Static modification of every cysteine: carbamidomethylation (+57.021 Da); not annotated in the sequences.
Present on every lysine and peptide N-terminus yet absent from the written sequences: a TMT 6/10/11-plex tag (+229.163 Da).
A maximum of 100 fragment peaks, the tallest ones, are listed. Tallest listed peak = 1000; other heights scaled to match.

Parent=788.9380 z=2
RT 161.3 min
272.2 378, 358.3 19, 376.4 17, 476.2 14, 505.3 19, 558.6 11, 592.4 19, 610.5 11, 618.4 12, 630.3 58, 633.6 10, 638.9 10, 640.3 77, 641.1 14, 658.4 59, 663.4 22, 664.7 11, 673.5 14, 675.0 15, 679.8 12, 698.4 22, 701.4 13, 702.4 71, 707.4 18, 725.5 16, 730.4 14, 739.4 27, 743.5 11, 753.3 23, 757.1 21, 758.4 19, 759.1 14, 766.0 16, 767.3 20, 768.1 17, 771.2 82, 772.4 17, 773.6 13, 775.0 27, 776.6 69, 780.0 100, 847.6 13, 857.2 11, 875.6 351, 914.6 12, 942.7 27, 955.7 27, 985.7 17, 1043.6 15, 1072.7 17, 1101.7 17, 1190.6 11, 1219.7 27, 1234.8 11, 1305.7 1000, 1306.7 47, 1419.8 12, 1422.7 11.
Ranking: {"QFSALVPAFDPR": "almost certain, 99%"}
Theoretical neutral mass: 1575.8612 Da
Bonds covered: 5 of 11
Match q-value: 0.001
From protein: E3 ubiquitin-protein ligase HECTD1 (HECTD1, Q9ULT8)
Position in protein: 1770-1781
Taxon: Homo sapiens
Precursor neutral mass: 1575.861 Da
Order taken from the database: F2-A4, P7-D10, P11-R12
Assignments: 272.2 y2; 663.4 b4; 702.4 y6; 776.6 b5; 780.0 p-H2O(2+); 875.6 b6; 955.7 b7-NH3; 1219.7 y11; 1305.7 b10; 1306.7 b10+i

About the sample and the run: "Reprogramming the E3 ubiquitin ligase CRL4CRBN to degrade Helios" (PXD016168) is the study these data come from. The sample was taken from Homo sapiens. Conditions of this sample: run type: fraction series; strain: Jurkat; material: cells; health: T-cell acute lymphoblastic leukemia cell line; time: 4 hours; tmt channels: vehicle (DMSO) x3, ALV1 1 µM, ALV2 1 µM; fraction: 22. The proteins were cleaved with trypsin. The measurements used Orbitrap Fusion Lumos as the mass spectrometer and CID for fragmentation. Low-resolution MS/MS; allow 0.5 m/z on fragment masses.